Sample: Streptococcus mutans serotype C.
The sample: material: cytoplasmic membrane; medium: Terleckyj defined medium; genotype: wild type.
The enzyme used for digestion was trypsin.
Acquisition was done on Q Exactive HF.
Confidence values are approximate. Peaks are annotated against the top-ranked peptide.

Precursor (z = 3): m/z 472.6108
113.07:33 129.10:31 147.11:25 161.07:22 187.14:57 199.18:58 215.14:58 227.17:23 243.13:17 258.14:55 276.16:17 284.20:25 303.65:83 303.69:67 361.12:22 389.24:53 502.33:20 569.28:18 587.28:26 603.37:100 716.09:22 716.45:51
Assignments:
y1-H2O 129.10
y1 147.11
LT-CO internal 187.14
a2 199.18
LT internal 215.14
b2 227.17
IE internal 243.13
y2-H2O 258.14
y2 276.16
b3 284.20
GMGD internal 361.12
y3 389.24
y4 502.33
b6-H2O 569.28
b6 587.28
y5 603.37
y6 716.45
Leading candidate: ILGMGDLLTLIEK [near certain, 99%]
Formula: C64H114N14O19S
Monoisotopic mass: 1414.8105 Da
Share of listed intensity explained: 74%
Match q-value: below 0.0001
Observed mass: 1414.811 Da
Residues the ladder does not order: M4-D6